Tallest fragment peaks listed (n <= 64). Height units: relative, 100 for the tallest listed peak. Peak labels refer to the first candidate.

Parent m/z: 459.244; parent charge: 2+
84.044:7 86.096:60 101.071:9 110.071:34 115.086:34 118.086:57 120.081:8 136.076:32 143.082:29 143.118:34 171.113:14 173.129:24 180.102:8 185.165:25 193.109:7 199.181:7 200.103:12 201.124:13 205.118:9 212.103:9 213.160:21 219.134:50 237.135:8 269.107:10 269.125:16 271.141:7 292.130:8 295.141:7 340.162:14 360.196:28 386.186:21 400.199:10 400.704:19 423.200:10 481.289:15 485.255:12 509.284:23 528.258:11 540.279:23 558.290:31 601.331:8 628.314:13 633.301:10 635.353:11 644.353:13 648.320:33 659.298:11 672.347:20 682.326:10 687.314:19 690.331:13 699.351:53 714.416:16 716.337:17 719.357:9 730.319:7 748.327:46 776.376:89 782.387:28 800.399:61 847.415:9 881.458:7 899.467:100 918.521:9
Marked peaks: 118.086 (y1); 219.134 (y2); 558.290 (y6); 213.160 (b2); 360.196 (b3); 628.314 (b6); 699.351 (b7); 800.399 (b8); 201.124 (y2-18); 540.279 (y6-18); 687.314 (y7-18); 635.353 (b7-64); 682.326 (b7-17); 782.387 (b8-18); 185.165 (a2); 269.125 (int(PNG)); 340.162 (int(PNGA)); 86.096 (L/I immonium)
Ranked matches:
#1 VLM[Oxidation]PNGATV | very high, 99%
Chemical formula: C39H68N10O13S | Organism: Homo sapiens | Order not fixed by the main ion series: V1-L2, P4-G6
Probably co-isolated: AAGAYVHMV [z=2] - 143.082 (b2); 200.103 (b3); 271.141 (b4); 386.186 (y3); 485.255 (y4); 648.320 (y5); 719.357 (y6); 776.376 (y7); 847.415 (y8)

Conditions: Origin (species): Homo sapiens. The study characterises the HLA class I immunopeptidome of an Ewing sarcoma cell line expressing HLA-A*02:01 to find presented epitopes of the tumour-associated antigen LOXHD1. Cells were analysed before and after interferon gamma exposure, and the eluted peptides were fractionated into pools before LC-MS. Sample details: run type: fraction series; strain: SK-N-MC expressing HLA-A*02:01; material: cells; health: Ewing sarcoma; treatment: untreated; extract: HLA class I peptides (bb7.2 immunoprecipitation); fraction: 7. The peptides under study were measured in the absence of a protease digestion step. MS used: Orbitrap Fusion.